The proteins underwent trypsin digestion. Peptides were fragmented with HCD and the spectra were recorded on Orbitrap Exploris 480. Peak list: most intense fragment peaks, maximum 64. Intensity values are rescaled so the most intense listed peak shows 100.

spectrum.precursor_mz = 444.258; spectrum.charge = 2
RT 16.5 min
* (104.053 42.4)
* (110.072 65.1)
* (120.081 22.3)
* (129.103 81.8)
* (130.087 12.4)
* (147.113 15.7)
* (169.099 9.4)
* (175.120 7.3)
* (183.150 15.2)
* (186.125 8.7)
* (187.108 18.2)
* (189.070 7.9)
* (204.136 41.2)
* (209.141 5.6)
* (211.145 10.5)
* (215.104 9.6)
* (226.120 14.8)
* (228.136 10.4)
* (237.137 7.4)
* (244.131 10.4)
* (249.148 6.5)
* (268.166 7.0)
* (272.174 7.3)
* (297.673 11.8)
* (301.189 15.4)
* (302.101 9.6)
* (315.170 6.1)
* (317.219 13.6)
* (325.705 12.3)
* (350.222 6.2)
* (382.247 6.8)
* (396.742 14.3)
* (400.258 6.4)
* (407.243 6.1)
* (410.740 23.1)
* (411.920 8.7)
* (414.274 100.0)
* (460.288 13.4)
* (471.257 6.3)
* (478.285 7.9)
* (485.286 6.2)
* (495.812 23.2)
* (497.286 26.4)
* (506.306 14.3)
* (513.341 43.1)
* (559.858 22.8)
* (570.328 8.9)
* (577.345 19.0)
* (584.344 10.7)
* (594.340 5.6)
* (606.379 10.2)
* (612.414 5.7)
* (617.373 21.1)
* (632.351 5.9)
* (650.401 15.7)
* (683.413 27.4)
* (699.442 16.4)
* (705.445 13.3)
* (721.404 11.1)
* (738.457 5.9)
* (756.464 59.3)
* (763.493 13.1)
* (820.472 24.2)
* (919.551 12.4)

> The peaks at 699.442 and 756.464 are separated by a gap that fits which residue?
The observed gap, 57.022, agrees with the residue mass of glycine (G), 57.021.

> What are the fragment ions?
104.053 -> imm M, 129.103 -> y1-H2O, 130.087 -> y1-NH3, 147.113 -> y1, 189.070 -> b2, 226.120 -> int. GSV-H2O, 244.131 -> int. GSV, 301.189 -> y3, 350.222 -> y7 2+, 382.247 -> y4-H2O, 400.258 -> y4, 513.341 -> y5, 612.414 -> y6, 699.442 -> y7, 738.457 -> y8-H2O, 756.464 -> y8

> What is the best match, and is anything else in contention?
MGSVLVGPK (confident, 98%)
Probably co-isolated: VDKAGVLHVPLGK (3+), giving 204.136 -> y2, 215.104 -> b2, 317.219 -> y3, 414.274 -> y4, 471.257 -> b5, 570.328 -> b6, 650.401 -> y6, 683.413 -> b7, 820.472 -> b8